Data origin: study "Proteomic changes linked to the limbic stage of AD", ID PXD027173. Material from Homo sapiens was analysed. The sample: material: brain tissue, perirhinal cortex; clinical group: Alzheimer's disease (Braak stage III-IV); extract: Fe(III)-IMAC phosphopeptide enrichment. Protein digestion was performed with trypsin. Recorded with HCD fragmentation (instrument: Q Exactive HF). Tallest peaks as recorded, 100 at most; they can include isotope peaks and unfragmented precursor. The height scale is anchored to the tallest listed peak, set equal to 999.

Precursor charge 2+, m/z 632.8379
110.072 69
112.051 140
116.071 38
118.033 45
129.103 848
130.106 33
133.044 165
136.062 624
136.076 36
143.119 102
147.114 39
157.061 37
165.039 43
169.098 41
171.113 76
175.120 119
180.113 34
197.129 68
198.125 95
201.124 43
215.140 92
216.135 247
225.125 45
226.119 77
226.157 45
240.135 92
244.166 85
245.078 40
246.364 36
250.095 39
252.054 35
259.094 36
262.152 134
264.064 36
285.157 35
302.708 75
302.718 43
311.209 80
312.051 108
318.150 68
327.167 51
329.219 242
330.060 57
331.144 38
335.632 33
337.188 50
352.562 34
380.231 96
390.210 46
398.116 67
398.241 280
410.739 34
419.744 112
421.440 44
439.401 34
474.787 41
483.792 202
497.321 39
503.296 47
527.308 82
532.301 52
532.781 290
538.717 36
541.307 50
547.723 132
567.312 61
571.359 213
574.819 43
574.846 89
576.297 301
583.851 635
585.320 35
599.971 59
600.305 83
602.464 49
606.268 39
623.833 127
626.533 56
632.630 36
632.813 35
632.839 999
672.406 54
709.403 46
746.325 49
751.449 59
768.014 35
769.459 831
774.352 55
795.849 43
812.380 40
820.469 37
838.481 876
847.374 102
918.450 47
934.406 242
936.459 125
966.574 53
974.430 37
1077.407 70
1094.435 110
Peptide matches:
1. LSKS[Phospho]PTPVLSR (0.99)
Elemental formula: C52H94N15O19P
Calculated monoisotopic mass: 1263.6588 Da
Precursor error: +1.9 ppm
Explained intensity: 53%
Protein match: Isoform 12 of Sorbin and SH3 domain-containing protein 1 (SORBS1, Q9BX66-12)
Protein's organism: Homo sapiens
Order not fixed by the main ion series: P7-L9
Fragment matches:
- y1, 175.120
- int. PV, 197.129
- int. SK-H2O, 198.125
- b2, 201.124
- int. SK, 216.135
- y2, 262.152
- b3-H2O, 311.209
- b3, 329.219
- b4-H3PO4, 398.241
- y8-H3PO4²⁺, 419.744
- y9-H3PO4²⁺, 483.792
- y10-H3PO4²⁺, 527.308
- y9²⁺, 532.781
- y5, 571.359
- y10²⁺, 576.297
- prec-H3PO4²⁺, 583.851
- prec-H2O²⁺, 623.833
- prec²⁺, 632.839
- y6, 672.406
- y7-H2O, 751.449
- y7, 769.459
- b7-NH3, 774.352
- y8-H3PO4, 838.481
- y8-H2O, 918.450
- y8, 936.459
- y9-H3PO4, 966.574